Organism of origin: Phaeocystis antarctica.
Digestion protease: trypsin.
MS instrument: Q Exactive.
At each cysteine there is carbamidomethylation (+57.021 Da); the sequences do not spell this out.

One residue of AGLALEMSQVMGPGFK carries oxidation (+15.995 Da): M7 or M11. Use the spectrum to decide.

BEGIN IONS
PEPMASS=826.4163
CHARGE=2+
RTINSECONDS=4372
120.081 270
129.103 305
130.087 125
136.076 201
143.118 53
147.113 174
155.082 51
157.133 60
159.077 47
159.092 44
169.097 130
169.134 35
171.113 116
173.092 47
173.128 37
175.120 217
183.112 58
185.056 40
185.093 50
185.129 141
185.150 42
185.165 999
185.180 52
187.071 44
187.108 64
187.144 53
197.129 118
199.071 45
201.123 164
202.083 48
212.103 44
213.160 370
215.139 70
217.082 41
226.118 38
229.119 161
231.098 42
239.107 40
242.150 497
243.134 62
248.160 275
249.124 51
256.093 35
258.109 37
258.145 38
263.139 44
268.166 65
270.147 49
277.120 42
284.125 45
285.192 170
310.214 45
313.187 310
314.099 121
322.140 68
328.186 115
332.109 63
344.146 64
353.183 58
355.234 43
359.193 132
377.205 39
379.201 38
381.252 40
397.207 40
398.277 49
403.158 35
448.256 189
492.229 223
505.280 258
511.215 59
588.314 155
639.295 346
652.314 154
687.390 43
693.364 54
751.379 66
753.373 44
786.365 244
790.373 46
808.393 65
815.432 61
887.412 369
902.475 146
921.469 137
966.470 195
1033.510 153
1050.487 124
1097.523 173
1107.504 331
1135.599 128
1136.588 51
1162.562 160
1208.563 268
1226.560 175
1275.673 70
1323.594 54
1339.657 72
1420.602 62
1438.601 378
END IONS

The position is M11, as in AGLALEMSQVM(+15.99)GPGFK. y6 at 652.314, y7 at 751.379 and y9 at 966.470: consistent with M11, not with M7.

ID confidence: near certain
Identified fragments: b3 (242.15) | b4 (313.19) | y1-H2O (129.10) | imm F (120.08) | y11-H2O (1208.56) | y5 (505.28) | y9 (966.47) | y4 (448.26) | y11 (1226.56) | y1 (147.11) | y10 (1097.52) | a4 (285.19) | y11-CH4SO (1162.56) | y6-CH4SO (588.31) | y6 (652.31) | y10-CH4SO (1033.51) | y9-CH4SO (902.48) | y1-NH3 (130.09) | y12 (1339.66) | y7 (751.38) | int. GPG (212.10) | y14-H2O++ (753.37) | int. GLAL (355.23)